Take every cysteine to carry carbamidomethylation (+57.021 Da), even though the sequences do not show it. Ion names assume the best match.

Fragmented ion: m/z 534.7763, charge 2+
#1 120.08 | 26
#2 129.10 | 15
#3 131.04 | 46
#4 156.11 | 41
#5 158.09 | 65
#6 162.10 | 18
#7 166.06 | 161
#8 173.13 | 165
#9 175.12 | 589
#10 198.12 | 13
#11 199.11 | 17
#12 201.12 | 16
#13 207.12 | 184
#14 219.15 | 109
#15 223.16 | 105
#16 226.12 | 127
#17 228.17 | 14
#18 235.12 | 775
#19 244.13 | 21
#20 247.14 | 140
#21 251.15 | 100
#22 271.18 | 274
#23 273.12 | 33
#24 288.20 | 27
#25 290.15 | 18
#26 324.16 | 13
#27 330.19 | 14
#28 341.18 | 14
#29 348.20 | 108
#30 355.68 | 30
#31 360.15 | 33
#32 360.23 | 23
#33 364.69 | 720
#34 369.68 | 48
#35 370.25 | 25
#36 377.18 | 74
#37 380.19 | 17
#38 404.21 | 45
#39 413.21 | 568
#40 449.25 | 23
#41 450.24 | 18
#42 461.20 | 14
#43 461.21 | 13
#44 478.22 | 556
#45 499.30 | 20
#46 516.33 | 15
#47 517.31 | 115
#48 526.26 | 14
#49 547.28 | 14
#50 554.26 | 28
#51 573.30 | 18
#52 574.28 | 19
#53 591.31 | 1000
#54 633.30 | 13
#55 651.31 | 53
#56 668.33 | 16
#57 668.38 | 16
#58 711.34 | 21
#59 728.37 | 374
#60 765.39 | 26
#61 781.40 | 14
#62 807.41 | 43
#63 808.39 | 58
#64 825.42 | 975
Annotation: 175.12: y1+, 290.15: y2+, 377.18: y3+, 478.22: y4+, 591.31: y5+, 728.37: y6+, 364.69: y6++, 825.42: y7+, 413.21: y7++, 131.04: b1+, 244.13: b2+, 341.18: b3+, 158.09: y1-NH3+, 273.12: y2-NH3+, 360.15: y3-NH3+, 461.20: y4-NH3+, 573.30: y5-H2O+, 574.28: y5-NH3+, 711.34: y6-NH3+, 355.68: y6-H2O++, 807.41: y7-H2O+, 808.39: y7-NH3+, 404.21: y7-H2O++, 226.12: b2-H2O+, 526.26: precursor-NH3++, 207.12: int(PH-CO), 223.16: int(HI-CO), 235.12: int(PH), 251.15: int(HI), 348.20: int(IPH), 449.25: int(PHIT), 651.31: int(PHITSD)
Proposed peptide: (carb)-SIPHITSDR (confidence 0.99)
PTMs: carbamylation on the N-terminus; Elemental formula: C44H73N15O16; Precursor error: +1.9 ppm; Matched intensity: 82%; Bonds covered: 8 of 8; Species: Homo sapiens; Precursor neutral mass: 1067.538 Da

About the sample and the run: The specimen is from Homo sapiens. Conditions of this sample: clinical group: histologically normal; time: fetal; material: brain; extract: basic reversed-phase peptide fractionation; method: basic reversed-phase fractionation, LTQ Orbitrap Elite; fraction: 16. The proteins were cleaved with trypsin. The technique used to fragment the peptides was HCD.